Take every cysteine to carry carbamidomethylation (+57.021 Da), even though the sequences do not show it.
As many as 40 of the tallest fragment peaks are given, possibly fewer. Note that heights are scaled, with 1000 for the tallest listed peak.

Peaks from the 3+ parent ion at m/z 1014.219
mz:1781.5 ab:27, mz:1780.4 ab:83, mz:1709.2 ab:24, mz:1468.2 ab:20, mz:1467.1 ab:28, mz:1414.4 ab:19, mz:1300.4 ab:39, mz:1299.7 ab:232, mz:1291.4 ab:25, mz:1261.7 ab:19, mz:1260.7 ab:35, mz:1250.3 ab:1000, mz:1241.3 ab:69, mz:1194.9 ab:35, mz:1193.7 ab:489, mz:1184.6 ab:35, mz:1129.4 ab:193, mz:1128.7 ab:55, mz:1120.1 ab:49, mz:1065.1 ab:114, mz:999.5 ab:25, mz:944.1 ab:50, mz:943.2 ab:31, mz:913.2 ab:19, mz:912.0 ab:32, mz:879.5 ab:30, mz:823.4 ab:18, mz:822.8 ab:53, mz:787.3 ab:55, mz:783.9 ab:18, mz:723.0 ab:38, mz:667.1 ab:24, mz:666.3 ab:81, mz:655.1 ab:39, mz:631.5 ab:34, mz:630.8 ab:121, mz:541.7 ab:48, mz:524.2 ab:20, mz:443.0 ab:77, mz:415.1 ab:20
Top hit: VDDLVLEQIEELAELAPLHNPANATGIR
Confidence: 90%
Molecular formula: C133H218N36O45; Theoretical neutral mass: 3039.5877 Da; Backbone bonds with an ion: 12 of 27; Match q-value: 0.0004; Observed mass: 3039.635 Da
What each peak is:
mz:1781.5 ab:27 (?), mz:1780.4 ab:83 (?), mz:1709.2 ab:24 (?), mz:1468.2 ab:20 (?), mz:1467.1 ab:28 (?), mz:1414.4 ab:19 (?), mz:1300.4 ab:39 (?), mz:1299.7 ab:232 (y24++), mz:1291.4 ab:25 (?), mz:1261.7 ab:19 (y12 M+1), mz:1260.7 ab:35 (y12), mz:1250.3 ab:1000 (y23++), mz:1241.3 ab:69 (?), mz:1194.9 ab:35 (?), mz:1193.7 ab:489 (y22++), mz:1184.6 ab:35 (y22-H2O++), mz:1129.4 ab:193 (y21++), mz:1128.7 ab:55 (?), mz:1120.1 ab:49 (y21-H2O++), mz:1065.1 ab:114 (y20++), mz:999.5 ab:25 (y19-H2O++), mz:944.1 ab:50 (y18++), mz:943.2 ab:31 (?), mz:913.2 ab:19 (?), mz:912.0 ab:32 (?), mz:879.5 ab:30 (y17++), mz:823.4 ab:18 (?), mz:822.8 ab:53 (y16++), mz:787.3 ab:55 (y15++), mz:783.9 ab:18 (?), mz:723.0 ab:38 (y14++), mz:667.1 ab:24 (?), mz:666.3 ab:81 (y13++), mz:655.1 ab:39 (b6), mz:631.5 ab:34 (?), mz:630.8 ab:121 (y12++), mz:541.7 ab:48 (?), mz:524.2 ab:20 (?), mz:443.0 ab:77 (b4), mz:415.1 ab:20 (a4)

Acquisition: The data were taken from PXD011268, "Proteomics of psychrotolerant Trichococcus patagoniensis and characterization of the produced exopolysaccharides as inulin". The sample comes from Trichococcus patagoniensis. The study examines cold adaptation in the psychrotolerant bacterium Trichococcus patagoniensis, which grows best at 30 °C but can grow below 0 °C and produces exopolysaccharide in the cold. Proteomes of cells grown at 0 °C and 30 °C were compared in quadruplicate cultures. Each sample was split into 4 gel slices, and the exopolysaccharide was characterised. Experimental condition: strain: DSM 18806T; material: cells; treatment: growth at 0 °C; extract: French press lysate, in-gel tryptic digest; fraction: gel slice c. The protease used was trypsin. Instrument used: LTQ Orbitrap. Fragmentation used: CID. Fragments were measured at unit resolution, so match them within 0.5 m/z.